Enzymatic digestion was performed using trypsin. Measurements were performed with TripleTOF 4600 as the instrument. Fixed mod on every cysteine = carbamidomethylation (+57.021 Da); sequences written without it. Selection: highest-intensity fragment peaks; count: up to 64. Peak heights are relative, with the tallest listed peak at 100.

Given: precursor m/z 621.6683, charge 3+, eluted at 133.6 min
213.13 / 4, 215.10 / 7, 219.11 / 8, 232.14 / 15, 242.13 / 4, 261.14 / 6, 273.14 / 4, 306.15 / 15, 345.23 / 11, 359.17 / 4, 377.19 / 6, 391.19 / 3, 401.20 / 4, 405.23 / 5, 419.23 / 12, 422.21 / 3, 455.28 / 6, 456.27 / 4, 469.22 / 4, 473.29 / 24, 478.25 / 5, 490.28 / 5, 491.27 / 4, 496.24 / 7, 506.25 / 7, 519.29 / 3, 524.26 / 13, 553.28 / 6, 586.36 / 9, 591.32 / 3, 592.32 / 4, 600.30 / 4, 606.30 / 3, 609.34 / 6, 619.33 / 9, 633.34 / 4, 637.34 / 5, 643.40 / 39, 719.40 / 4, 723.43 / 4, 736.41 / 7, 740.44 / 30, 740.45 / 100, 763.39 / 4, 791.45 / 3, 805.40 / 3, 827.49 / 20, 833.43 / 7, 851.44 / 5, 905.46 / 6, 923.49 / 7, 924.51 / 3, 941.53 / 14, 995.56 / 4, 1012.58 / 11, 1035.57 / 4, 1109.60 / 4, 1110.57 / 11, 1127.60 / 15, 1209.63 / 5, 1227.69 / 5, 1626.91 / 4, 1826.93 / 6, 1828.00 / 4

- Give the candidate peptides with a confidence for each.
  {"AFTGFIVDANSPGIQIGR": 0.99}

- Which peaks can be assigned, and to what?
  [(232.14, "y(2)"), (345.23, "y(3)"), (473.29, "y(4)"), (586.36, "y(5)"), (643.40, "y(6)"), (740.44, "y(7)"), (827.49, "y(8)"), (941.53, "y(9)"), (1012.58, "y(10)"), (1127.60, "y(11)"), (219.11, "b(2)"), (377.19, "b(4)"), (524.26, "b(5)"), (637.34, "b(6)"), (736.41, "b(7)"), (851.44, "b(8)"), (455.28, "y(4)-H2O"), (456.27, "y(4)-NH3"), (723.43, "y(7)-NH3"), (924.51, "y(9)-NH3"), (1109.60, "y(11)-H2O"), (1110.57, "y(11)-NH3"), (1209.63, "y(12)-NH3"), (359.17, "b(4)-H2O"), (506.25, "b(5)-H2O"), (619.33, "b(6)-H2O"), (833.43, "b(8)-H2O"), (609.34, "a(6)"), (215.10, "internal VD"), (306.15, "internal FTG")]

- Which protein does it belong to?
  Medium-chain specific acyl-CoA dehydrogenase, mitochondrial (acadm.L, Q6DEB8), residues 220 to 237; it is shared, with other genes numbering 1.

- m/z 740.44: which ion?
  The annotation at m/z 740.44 is y(7), which stands for the last 7 residues (PGIQIGR), charge 1+.

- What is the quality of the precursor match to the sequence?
  That is an error of +7.7 ppm, since the calculated m/z is 621.6635.

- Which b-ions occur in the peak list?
  b2, b4, b5, b6, b7 and b8.